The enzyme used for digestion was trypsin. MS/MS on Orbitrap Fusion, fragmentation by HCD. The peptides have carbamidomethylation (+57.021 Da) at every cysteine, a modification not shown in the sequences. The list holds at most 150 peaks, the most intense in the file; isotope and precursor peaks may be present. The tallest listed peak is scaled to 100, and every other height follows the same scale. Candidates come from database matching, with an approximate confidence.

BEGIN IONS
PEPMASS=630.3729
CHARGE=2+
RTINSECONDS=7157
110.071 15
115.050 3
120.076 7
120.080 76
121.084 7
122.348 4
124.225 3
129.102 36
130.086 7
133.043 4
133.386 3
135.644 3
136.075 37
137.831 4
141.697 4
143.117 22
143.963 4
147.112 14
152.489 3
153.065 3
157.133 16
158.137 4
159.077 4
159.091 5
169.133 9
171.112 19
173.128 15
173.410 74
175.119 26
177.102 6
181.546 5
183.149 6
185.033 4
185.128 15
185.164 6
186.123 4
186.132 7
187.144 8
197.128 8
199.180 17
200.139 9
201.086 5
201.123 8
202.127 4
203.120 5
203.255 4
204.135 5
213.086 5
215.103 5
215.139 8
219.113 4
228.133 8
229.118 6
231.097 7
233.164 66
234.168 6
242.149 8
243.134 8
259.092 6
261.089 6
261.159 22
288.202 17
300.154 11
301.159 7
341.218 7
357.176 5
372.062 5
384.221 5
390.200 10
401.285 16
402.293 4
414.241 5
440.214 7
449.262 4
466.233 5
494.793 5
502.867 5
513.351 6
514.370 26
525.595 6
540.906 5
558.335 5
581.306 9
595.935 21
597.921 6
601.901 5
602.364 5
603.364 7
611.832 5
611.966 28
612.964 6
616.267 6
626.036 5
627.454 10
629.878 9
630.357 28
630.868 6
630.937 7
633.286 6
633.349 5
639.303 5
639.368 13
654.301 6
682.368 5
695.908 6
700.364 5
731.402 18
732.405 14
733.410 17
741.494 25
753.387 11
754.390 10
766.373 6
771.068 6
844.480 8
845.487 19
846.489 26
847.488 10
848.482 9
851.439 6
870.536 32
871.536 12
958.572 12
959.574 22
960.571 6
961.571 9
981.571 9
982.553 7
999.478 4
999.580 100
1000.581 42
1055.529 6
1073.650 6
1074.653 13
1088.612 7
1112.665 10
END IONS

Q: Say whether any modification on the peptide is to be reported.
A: None to report.

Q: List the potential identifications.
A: FLEENILLLR
Match probability: 99%

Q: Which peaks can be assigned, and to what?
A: 999.58 = y8; 120.08 = Imm-F; 233.16 = a2; 1000.58 = y8+i; 870.54 = y7; 514.37 = y4; 175.12 = y1; 741.49 = y6; 261.16 = b2; 288.20 = y2; 401.29 = y3; 871.54 = y7+i; 390.20 = b3; 1112.67 = y9; 627.45 = y5; 981.57 = y8-H2O; 121.08 = Imm-F+i; 982.55 = y8-NH3; 341.22 = int NIL; 633.29 = b5; 234.17 = a2+i; 357.18 = int ENI; 402.29 = y3+i

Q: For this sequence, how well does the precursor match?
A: Taking 630.3715 as the calculated m/z, the error equals +2.2 ppm.

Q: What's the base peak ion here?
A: The peak at m/z 999.580 is assigned to y8, which represents the last 8 residues (EENILLLR), charge 1+.

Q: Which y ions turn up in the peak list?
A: y1, y2, y3, y4, y5, y6, y7, y8 and y9.